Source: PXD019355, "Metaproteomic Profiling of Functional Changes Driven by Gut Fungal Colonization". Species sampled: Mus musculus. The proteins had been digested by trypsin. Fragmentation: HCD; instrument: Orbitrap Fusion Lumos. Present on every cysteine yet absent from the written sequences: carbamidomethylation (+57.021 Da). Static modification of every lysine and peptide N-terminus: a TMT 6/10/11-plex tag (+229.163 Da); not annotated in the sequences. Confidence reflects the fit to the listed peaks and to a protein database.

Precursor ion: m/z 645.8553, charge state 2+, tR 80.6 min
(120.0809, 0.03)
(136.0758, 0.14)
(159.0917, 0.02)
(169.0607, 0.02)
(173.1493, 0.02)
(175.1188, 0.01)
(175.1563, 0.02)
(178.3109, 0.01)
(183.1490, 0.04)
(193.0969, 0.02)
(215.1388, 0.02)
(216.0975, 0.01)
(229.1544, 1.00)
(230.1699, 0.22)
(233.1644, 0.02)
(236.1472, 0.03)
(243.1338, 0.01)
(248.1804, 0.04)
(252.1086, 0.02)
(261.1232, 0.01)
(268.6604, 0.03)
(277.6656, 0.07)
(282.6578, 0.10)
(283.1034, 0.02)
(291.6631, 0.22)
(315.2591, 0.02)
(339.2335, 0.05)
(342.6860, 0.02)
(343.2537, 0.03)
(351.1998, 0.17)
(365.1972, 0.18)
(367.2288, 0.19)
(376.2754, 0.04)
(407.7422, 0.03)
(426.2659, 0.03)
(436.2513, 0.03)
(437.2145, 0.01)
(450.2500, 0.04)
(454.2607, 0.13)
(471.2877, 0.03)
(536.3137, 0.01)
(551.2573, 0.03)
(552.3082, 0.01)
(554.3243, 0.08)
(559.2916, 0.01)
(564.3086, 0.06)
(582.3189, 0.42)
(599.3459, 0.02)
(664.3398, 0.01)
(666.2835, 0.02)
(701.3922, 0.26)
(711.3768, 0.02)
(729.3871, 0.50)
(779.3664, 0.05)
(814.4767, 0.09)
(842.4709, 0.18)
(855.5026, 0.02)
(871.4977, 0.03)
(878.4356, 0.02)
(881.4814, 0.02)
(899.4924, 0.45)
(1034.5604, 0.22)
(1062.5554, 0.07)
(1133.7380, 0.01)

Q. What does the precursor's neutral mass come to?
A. By the relation M = (m/z − 1.00728) × 2, M is 1289.696 Da.

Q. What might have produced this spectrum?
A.
1) HSQFIGYPI: very strong

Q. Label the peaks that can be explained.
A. y2 (229.1544) | b4 (729.3871) | b6 (899.4924) | b3 (582.3189) | a4 (701.3922) | a7 (1034.5604) | intact tag (230.1699) | b1 (367.2288) | b4++ (365.1972) | b5 (842.4709) | immonium Y (136.0758) | b2 (454.2607) | a5 (814.4767) | a3 (554.3243) | b7 (1062.5554) | b3-H2O (564.3086) | a1 (339.2335) | b6++ (450.2500) | immonium F (120.0809) | b2-H2O (436.2513) | a6 (871.4977) | a2 (426.2659) | b4-H2O (711.3768) | b6-H2O (881.4814) | int(SQ) (216.0975) | int(YP) (261.1232)

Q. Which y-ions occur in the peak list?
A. y2.

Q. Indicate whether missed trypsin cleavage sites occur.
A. Missed cleavages: none.

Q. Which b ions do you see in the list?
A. b1, b2, b3, b4, b5, b6 and b7.